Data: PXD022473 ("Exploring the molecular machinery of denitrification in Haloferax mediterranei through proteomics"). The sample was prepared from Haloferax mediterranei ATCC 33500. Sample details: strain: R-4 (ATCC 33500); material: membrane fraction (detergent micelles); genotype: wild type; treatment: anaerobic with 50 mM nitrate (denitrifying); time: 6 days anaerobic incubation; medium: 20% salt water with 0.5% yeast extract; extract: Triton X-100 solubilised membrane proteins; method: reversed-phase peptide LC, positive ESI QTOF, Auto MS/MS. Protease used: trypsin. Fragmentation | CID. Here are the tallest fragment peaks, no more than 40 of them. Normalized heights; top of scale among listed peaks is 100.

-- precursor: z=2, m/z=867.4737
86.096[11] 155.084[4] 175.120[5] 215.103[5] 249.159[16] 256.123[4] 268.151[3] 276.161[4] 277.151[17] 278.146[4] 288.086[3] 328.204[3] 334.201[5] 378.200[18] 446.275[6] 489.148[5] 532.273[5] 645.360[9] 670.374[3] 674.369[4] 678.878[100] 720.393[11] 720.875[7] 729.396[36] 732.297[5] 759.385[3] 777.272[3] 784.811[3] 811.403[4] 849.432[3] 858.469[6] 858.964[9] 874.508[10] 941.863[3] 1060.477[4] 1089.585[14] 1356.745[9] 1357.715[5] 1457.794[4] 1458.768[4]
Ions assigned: y1 +R (175.120), y2 +T (276.161), y4 +GI (446.275), y8 (874.508), y10 +SQ (1089.585), y13 +PGL (1356.745), y13^2 (678.878), y14 +T (1457.794), y14^2 (729.396), b2 +IY (277.151), b3 +T (378.200), b5 +PG (532.273), b6 +L (645.360), b14 (1458.768), y13-NH3^2 (670.374), y14-H2O^2 (720.393), y14-NH3^2 (720.875), a2 (249.159), precursor-H2O^2 (858.469), precursor-NH3^2 (858.964), imm. L/I (86.096)
What it could be:
1. IYTPGLSQSILDGITR - 99%
Mods: none | Formula: C77H128N20O25 | Share of listed intensity explained: 81% | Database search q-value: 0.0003 | Neutral mass: 1732.933 Da | Residues whose order the peaks leave open: I1-Y2, P4-G5, S7-Q8, S9-D12, G13-I14